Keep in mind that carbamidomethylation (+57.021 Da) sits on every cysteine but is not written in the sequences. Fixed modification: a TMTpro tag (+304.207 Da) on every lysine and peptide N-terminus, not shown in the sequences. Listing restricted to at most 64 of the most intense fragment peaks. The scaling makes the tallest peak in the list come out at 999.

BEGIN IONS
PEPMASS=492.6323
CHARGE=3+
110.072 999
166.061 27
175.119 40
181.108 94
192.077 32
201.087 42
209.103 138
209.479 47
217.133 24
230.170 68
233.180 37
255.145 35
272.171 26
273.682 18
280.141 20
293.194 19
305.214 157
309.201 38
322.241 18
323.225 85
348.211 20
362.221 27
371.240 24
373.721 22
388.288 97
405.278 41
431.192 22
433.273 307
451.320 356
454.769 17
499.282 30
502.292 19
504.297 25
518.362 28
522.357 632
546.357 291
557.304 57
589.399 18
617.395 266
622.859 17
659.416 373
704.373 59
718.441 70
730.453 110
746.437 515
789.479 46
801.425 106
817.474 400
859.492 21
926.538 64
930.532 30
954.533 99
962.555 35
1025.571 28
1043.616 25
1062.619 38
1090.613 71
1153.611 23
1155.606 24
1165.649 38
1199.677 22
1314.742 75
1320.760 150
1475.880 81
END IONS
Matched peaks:
* 110.07 = immonium H
* 522.36 = y2
* 746.44 = b4
* 817.47 = b5
* 659.42 = y3
* 451.32 = y1
* 433.27 = b1
* 546.36 = b2
* 617.40 = b3
* 305.21 = cleaved tag
* 209.10 = int AH
* 730.45 = y4
* 954.53 = b6
* 181.11 = int AH-CO
* 1475.88 = p
* 718.44 = a4
* 926.54 = a6
* 789.48 = a5
* 201.09 = int AE
* 405.28 = a1
* 930.53 = y6
* 1025.57 = b7
* 518.36 = a2
* 1043.62 = y7
* 859.49 = y5
* 280.14 = int AHA
* 589.40 = a3
What it could be: {"QLAEAHAK": 0.99}
Modifications: only the fixed ones
Chemical formula: C53[13C]14H112N14[15N]4O18
Calculated monoisotopic mass: 1474.8753 Da
Precursor mass error: -0.2 ppm
Share of listed intensity explained: 77%
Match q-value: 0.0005
From protein: Plectin isoform X1 (LOC103048428, A0A9F3QTW4)

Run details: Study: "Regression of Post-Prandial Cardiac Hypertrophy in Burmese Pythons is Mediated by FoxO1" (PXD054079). The biological source of the sample is Python bivittatus. Sample conditions: material: heart ventricle tissue; mixed: pooled feeding timepoints (TMT multiplex). Proteins were proteolysed with trypsin. The instrument in this experiment was Q Exactive HF-X. Multiply charged fragments may be listed at their singly charged m/z, since the data were charge-deconvoluted.